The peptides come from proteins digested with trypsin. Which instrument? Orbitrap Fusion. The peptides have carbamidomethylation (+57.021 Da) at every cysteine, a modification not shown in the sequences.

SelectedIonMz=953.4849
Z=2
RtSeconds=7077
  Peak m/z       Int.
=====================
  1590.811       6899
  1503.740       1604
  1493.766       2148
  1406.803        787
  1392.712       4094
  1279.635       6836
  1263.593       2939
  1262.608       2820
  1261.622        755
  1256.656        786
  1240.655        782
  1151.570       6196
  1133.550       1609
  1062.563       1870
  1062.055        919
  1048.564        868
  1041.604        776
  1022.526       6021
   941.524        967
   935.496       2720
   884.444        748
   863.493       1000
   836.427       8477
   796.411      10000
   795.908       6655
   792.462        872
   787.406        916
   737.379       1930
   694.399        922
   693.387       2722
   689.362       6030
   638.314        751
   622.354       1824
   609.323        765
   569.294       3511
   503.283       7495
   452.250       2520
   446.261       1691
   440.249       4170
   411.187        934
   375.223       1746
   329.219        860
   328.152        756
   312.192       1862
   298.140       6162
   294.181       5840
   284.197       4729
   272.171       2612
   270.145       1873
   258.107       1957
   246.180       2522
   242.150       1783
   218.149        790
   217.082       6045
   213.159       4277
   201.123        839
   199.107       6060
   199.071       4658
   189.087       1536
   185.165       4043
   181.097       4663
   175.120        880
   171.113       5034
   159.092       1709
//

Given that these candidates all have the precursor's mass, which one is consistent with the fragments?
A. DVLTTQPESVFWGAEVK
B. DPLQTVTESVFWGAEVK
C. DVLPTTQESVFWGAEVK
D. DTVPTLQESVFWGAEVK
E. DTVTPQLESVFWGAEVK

D fits best.

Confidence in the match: near certain
Matched peaks: 159.092 = imm W | 171.113 = internal PT-CO | 181.097 = internal PT-H2O | 189.087 = a2 | 199.071 = b2-H2O | 199.107 = internal PT | 201.123 = internal TV | 217.082 = b2 | 242.150 = internal LQ | 246.180 = y2 | 258.107 = internal QE | 294.181 = internal PTL-H2O | 298.140 = b3-H2O | 312.192 = internal PTL | 375.223 = y3 | 440.249 = internal PTLQ | 446.261 = y4 | 503.283 = y5 | 569.294 = internal PTLQE | 609.323 = b6-H2O | 689.362 = y6 | 737.379 = b7-H2O | 787.406 = y14-NH3++ | 795.908 = y14++ | 796.411 = y14++ M+1 | 836.427 = y7 | 884.444 = b8 | 935.496 = y8 | 1022.526 = y9 | 1133.550 = y10-H2O | 1151.570 = y10 | 1261.622 = y11-H2O | 1262.608 = y11-NH3 | 1279.635 = y11 | 1392.712 = y12 | 1493.766 = y13 | 1590.811 = y14